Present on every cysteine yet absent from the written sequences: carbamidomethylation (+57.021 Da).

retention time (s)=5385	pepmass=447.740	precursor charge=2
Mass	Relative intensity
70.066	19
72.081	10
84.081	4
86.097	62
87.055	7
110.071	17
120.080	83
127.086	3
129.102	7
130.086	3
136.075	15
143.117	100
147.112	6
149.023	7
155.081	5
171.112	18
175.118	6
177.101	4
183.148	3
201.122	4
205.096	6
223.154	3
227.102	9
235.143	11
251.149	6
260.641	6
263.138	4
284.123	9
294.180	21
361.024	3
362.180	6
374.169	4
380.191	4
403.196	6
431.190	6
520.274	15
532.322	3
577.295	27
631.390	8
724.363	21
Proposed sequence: GLFGPEFK, probability 99%
PTMs: none | Chemical formula: C44H63N9O11 | Intensity explained: 78% | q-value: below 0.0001 | Observed mass: 893.465 Da
Peaks accounted for:
- immonium P, 70.066
- immonium K-NH3, 84.081
- immonium L/I, 86.097
- immonium F, 120.080
- int(GP-CO), 127.086
- y1-H2O, 129.102
- y1-NH3, 130.086
- a2, 143.117
- y1, 147.112
- int(GP), 155.081
- b2, 171.112
- int(FG-CO), 177.101
- int(FG), 205.096
- int(PE), 227.102
- y4 2+, 260.641
- int(GPE), 284.123
- y2, 294.180
- int(PEF), 374.169
- int(FGPE), 431.190
- y4, 520.274
- y5, 577.295
- y6, 724.363

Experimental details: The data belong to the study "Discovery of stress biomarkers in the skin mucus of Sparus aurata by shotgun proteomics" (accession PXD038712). The analysed material came from Sparus aurata. Sample conditions: material: skin mucus; treatment: hypoxia. Protease: trypsin. Note that the instrument was Q Exactive.